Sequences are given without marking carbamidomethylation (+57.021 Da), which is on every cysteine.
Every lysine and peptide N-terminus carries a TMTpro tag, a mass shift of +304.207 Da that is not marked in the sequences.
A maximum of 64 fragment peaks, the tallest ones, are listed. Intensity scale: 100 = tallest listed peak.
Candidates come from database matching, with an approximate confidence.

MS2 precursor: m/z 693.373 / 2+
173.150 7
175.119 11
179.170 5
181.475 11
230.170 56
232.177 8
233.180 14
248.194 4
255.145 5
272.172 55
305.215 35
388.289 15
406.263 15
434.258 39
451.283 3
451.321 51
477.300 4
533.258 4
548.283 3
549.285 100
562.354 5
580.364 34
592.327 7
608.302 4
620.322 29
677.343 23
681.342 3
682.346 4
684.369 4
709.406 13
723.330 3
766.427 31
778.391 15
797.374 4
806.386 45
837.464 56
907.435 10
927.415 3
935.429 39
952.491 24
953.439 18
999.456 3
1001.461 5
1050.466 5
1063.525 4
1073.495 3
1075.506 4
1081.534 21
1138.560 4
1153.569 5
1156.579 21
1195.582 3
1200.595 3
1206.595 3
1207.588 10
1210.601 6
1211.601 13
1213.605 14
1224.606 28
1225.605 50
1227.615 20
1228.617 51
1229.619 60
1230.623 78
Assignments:
* 451.32 = y1 +K
* 580.36 = y2 +E
* 709.41 = y3 +E
* 766.43 = y4 +G
* 837.46 = y5 +A
* 952.49 = y6 +D
* 434.26 = b1 +E
* 549.29 = b2 +D
* 620.32 = b3 +A
* 677.34 = b4 +G
* 806.39 = b5 +E
* 935.43 = b6 +E
* 562.35 = y2-18
* 406.26 = a1
* 592.33 = a3
* 778.39 = a5
* 907.44 = a6
* 684.37 = prec-18(2+)
* 305.22 = tag ion
Call: EDAGEEK (99%)
Mods: only the fixed ones
Chemical formula: C46[13C]14H98N10[15N]4O22
Intensity explained: 47%
From protein: Secretogranin-1 (Chgb, P16014)
Order taken from the database: none

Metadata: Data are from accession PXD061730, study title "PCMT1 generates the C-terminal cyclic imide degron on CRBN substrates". Organisms in this study: Homo sapiens and Mus musculus. enzyme=trypsin. Tandem mass spectra were obtained on Orbitrap Eclipse by means of HCD fragmentation.